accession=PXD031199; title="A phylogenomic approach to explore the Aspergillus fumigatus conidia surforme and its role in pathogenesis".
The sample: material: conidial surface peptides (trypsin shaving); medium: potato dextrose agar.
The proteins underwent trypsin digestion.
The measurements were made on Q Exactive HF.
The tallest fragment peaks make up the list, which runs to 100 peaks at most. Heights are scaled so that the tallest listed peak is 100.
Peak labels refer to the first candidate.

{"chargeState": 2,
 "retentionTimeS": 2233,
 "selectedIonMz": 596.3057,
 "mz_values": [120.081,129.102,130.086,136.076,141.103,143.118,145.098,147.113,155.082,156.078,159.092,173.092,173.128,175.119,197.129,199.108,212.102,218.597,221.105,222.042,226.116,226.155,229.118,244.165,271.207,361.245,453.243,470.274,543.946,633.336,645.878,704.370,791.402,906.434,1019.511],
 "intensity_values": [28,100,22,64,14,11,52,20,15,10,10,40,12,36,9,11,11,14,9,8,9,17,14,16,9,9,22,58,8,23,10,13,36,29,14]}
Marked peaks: 175.12 is y1; 470.27 is y4; 633.34 is y5; 704.37 is y6; 791.40 is y7; 906.43 is y8; 1019.51 is y9; 173.09 is b2; 453.24 is y4-17; 155.08 is b2-18; 145.10 is a2; 199.11 is int PT; 229.12 is int LD; 136.08 is imm(Y)
Sequences that fit:
1. TALDSAYPPTR, 99%
Modifications: none
Formula: C52H82N14O18
Calculated monoisotopic mass: 1190.5932 Da
Mass error: +3.1 ppm
Backbone bonds with an ion: 7 of 10
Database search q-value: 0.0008